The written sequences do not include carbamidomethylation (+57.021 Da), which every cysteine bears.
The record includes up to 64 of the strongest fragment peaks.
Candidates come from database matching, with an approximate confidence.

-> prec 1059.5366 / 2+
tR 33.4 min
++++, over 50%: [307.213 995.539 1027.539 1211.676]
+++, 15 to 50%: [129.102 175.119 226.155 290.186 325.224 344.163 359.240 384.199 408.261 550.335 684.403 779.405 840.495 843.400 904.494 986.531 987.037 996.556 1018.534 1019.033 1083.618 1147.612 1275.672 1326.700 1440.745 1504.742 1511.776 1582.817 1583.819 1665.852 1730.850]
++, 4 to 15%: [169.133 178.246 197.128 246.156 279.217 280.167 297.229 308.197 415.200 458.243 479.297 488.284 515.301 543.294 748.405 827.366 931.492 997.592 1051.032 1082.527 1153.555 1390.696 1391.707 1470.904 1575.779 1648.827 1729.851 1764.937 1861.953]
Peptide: KPVM(+15.99)AANDGASGVGVM(+15.99)IEIAR
Conf.: 0.50
Close rivals: KPVM(+15.99)AANDGASGVGVM(+15.99)IELAR - 0.50
The I/L forms fit the peaks equally well.
Assigned peaks for the leading candidate: y(1) at 175.119, b(2) at 226.155, y(2) at 246.156, a(3) at 297.229, b(3)-H2O at 307.213, b(3)-NH3 at 308.197, b(3) at 325.224, PVM(+15.99) internal at 344.163, y(3) at 359.240, b(4)-CH4SO at 408.261, PVM(+15.99)A internal at 415.200, b(5)-CH4SO at 479.297, y(4) at 488.284, a(5) at 515.301, b(5) at 543.294, b(6)-CH4SO at 550.335, y(6)-CH4SO at 684.403, y(6) at 748.405, b(8)-CH4SO at 779.405, y(8)-CH4SO at 840.495, b(8) at 843.400, y(8) at 904.494, y(9)-NH3 at 986.531, precursor-CH4SO(2+) at 1027.539, precursor-NH3(2+) at 1051.032, y(11)-CH4SO at 1083.618, y(11) at 1147.612, y(13)-CH4SO at 1211.676, y(13) at 1275.672, y(14)-CH4SO at 1326.700, y(14) at 1390.696, y(14)+i at 1391.707, y(15)-CH4SO at 1440.745, y(15) at 1504.742, y(16)-CH4SO at 1511.776, y(16) at 1575.779, y(17)-CH4SO at 1582.817, y(17)-CH4SO+i at 1583.819, y(18)-CH4SO at 1729.851, y(18)-CH4SO+i at 1730.850

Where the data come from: Material from Prevotella intermedia ATCC 25611 = DSM 20706 was analysed. Anaerobic culture 24 h; membrane, vesicle and culture fluid fractions; partial TFMS deglycosylation; SDS-PAGE into 12 gel segments, in-gel trypsin digestion; nanoLC-MS/MS on Orbitrap Fusion Lumos with FAIMS (-25/-45 V), HCD and targeted CID. Recorded for this sample: strain: ATCC 25611; medium: brain-heart infusion and tryptic soy broth with hemin, vitamin K and cysteine; time: 24 h growth. Digested with trypsin. Recorded on Orbitrap Fusion Lumos.